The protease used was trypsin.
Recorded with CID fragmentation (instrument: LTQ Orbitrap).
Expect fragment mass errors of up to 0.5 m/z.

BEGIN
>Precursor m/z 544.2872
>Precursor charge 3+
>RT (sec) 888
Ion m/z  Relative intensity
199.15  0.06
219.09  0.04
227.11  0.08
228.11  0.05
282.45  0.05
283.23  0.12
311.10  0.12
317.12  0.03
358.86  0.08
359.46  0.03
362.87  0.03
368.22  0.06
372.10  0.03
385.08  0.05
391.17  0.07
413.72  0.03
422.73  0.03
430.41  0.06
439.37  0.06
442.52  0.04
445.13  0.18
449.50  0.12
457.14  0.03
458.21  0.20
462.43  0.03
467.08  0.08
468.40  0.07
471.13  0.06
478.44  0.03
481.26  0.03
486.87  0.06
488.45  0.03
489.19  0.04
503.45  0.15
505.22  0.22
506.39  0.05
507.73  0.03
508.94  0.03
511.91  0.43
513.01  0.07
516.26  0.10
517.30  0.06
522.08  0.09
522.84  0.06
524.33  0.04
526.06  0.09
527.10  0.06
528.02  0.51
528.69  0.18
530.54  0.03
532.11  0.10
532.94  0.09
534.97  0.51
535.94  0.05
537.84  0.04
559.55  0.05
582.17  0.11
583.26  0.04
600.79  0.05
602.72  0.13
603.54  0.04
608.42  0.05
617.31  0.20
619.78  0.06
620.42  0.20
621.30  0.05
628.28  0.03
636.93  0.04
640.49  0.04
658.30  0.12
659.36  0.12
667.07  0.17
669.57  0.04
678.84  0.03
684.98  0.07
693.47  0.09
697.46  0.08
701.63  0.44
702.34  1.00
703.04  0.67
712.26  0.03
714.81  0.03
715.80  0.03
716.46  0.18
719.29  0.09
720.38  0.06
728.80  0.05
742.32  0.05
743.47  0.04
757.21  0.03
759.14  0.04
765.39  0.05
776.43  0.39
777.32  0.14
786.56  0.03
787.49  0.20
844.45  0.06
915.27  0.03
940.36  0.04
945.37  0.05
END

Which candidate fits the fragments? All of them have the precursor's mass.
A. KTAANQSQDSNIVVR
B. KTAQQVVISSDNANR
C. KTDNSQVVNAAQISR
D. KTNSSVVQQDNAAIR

Answer: D

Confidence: probable
Explained peaks: 430.41 is y4; 659.36 is y6; 787.49 is y7; 458.21 is y8^2; 701.63 is y13^2; 617.31 is b6; 716.46 is b7; 358.86 is b7^2; 844.45 is b8; 449.50 is y8-H2O^2